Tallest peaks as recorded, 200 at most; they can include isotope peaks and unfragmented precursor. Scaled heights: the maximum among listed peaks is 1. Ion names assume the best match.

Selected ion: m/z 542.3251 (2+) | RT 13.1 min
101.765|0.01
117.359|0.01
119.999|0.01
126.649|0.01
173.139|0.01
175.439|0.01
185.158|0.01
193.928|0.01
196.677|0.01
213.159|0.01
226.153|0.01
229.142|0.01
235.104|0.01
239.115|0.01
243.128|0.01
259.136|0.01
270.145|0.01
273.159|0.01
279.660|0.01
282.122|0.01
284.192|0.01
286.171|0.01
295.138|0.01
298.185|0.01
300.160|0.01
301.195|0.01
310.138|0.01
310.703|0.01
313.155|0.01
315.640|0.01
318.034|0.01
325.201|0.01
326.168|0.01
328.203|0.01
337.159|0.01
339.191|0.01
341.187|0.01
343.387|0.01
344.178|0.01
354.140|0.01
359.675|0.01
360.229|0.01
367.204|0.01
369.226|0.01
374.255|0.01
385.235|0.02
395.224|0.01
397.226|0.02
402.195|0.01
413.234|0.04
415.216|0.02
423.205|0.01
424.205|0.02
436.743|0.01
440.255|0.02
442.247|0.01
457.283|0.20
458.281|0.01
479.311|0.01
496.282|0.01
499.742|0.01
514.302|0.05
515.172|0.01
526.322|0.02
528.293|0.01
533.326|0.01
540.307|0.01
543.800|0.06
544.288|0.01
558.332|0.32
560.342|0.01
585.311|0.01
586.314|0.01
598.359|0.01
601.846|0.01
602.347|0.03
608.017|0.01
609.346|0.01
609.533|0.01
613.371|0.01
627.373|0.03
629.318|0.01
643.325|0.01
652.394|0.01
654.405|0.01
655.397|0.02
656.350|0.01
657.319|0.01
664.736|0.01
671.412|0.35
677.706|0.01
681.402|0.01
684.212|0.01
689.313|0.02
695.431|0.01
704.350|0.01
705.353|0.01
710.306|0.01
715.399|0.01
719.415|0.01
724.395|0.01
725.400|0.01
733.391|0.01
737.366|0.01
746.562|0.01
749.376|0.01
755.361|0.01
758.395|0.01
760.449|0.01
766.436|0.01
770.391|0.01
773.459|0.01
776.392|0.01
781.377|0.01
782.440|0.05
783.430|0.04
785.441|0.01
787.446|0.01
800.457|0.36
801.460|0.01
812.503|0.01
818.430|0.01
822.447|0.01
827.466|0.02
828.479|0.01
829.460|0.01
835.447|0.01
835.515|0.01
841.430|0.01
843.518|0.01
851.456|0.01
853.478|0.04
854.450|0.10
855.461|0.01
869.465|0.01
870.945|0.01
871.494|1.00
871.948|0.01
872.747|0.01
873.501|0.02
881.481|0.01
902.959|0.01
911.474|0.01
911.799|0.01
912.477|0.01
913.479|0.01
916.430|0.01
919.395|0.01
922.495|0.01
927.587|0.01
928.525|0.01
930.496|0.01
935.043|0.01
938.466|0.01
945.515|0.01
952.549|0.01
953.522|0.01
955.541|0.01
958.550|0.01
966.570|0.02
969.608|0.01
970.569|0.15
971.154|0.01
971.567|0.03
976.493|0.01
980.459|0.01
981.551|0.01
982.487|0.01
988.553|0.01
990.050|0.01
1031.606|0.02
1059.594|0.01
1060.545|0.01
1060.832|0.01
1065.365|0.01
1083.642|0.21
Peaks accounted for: 360.229 is y3 | 457.283 is y4 | 558.332 is y5 | 671.412 is y6 | 800.457 is y7 | 871.494 is y8 | 970.569 is y9 | 213.159 is b2 | 284.192 is b3 | 413.234 is b4 | 526.322 is b5 | 627.373 is b6 | 440.255 is y4-NH3 | 540.307 is y5-H2O | 654.405 is y6-NH3 | 782.440 is y7-H2O | 783.430 is y7-NH3 | 853.478 is y8-H2O | 854.450 is y8-NH3 | 952.549 is y9-H2O | 953.522 is y9-NH3 | 395.224 is b4-H2O | 609.346 is b6-H2O | 185.158 is a2 | 533.326 is p-H2O++ | 1083.642 is p | 226.153 is PK internal | 243.128 is EI internal | 326.168 is EIT-H2O internal | 344.178 is EIT internal | 415.216 is AEIT internal | 458.281 is y4 M+1 | 801.460 is y7 M+1 | 855.461 is y8-NH3 M+1 | 971.567 is y9 M+1
Candidate peptides:
* LVAEITPKGR: 0.95
Formula: C48H86N14O14
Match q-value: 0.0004
Source protein: Transcription and mRNA export factor ENY2 (ENY2, Q9NPA8)
Order not fixed by the main ion series: K8-R10

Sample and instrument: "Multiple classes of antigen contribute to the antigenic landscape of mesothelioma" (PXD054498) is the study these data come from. The specimen is from Homo sapiens. Sample details: material: pleural effusion cells; clinical group: epithelioid malignant pleural mesothelioma; extract: HLA class I peptides (W6/32 immunoprecipitation). Protease treatment was omitted before the peptides were measured. Source instrument: Bruker Daltonics timsTOF series.